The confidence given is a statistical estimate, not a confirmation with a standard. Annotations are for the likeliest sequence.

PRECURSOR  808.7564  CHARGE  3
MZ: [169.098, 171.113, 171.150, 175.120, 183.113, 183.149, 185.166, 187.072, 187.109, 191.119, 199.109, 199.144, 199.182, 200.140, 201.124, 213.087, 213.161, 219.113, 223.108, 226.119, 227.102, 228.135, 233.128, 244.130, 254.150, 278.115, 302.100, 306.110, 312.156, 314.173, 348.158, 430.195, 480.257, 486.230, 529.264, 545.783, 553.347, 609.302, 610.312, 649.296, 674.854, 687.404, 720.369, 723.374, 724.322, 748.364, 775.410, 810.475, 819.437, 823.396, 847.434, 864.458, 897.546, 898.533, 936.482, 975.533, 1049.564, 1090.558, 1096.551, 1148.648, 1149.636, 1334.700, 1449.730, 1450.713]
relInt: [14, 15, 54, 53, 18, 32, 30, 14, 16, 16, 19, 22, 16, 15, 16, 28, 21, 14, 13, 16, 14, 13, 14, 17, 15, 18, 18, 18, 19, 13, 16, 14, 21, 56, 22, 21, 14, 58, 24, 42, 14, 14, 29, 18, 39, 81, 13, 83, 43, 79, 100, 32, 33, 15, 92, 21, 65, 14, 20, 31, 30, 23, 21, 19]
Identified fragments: int VV-CO = 171.150 | y1 = 175.120 | int VI-CO = 185.166 | int GE = 187.072 | int VV = 199.144 | int VI = 213.161 | int KD = 244.130 | int DGE = 302.100 | int KDGE = 430.195 | y4 = 480.257 | b4 = 486.230 | b9(2+) = 545.783 | y5 = 609.302 | b5 = 649.296 | a6 = 720.369 | y6 = 724.322 | b6 = 748.364 | a7 = 819.437 | y7 = 823.396 | b7 = 847.434 | y8 = 936.482 | b8 = 975.533 | y9 = 1049.564 | b9 = 1090.558 | y10 = 1148.648 | y12 = 1334.700 | y13 = 1449.730
Assignment: RDVDYVVKDGEVIIVDEFTGR (almost certain)
Modified residues: none
Theoretical neutral mass: 2423.2333 Da
Backbone bonds with an ion: 14 of 20
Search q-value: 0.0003
From protein: Protein translocase subunit SecA (secA, A0A0K2G7Q5)
Species: Nitrospira moscoviensis
Order taken from the database: R1-D4, G10-E11, F18-G20

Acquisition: Sample origin: Nitrospira moscoviensis. Experimental condition: strain: M-1; genome: NZ_CP011801.1; material: cells; medium: NOB mineral salts medium with nitrite; setting: membrane bioreactor, steady state; extract: membrane protein fraction (DDM solubilised). Protease for the digest: trypsin. Analysis was carried out on Q Exactive.